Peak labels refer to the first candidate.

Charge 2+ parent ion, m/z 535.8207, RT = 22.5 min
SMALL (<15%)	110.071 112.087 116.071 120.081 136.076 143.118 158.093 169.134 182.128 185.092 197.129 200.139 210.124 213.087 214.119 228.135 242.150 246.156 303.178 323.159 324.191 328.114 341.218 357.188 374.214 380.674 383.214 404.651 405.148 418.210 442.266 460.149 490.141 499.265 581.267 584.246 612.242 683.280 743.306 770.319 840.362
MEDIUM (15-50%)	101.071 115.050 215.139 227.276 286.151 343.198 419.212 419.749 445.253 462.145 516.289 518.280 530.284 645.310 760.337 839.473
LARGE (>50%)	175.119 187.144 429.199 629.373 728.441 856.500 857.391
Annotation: 175.119 is y1 | 303.178 is y2 | 374.214 is y3 | 445.253 is y4 | 516.289 is y5 | 629.373 is y6 | 728.441 is y7 | 856.500 is y8 | 215.139 is b2 | 343.198 is b3 | 442.266 is b4 | 158.093 is y1-NH3 | 286.151 is y2-NH3 | 357.188 is y3-NH3 | 499.265 is y5-NH3 | 839.473 is y8-NH3 | 197.129 is b2-H2O | 187.144 is a2 | 200.139 is QV-CO internal | 214.119 is AAA internal | 228.135 is QV internal | 242.150 is LQ internal | 341.218 is LQV internal | 101.071 is imm Q | 112.087 is imm R-NH3
Candidate sequences:
- TLQVIAAAQR | secure
Elemental formula: C46H83N15O14
Monoisotopic mass: 1069.6244 Da
Mass error: +2.3 ppm
Share of listed intensity explained: 52%
Cleavages seen: 8 of 9
Termini: one end was not made by the enzyme
Stretches of unproven order: T1-L2

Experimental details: Cleaved with trypsin. The data were collected using HCD fragmentation.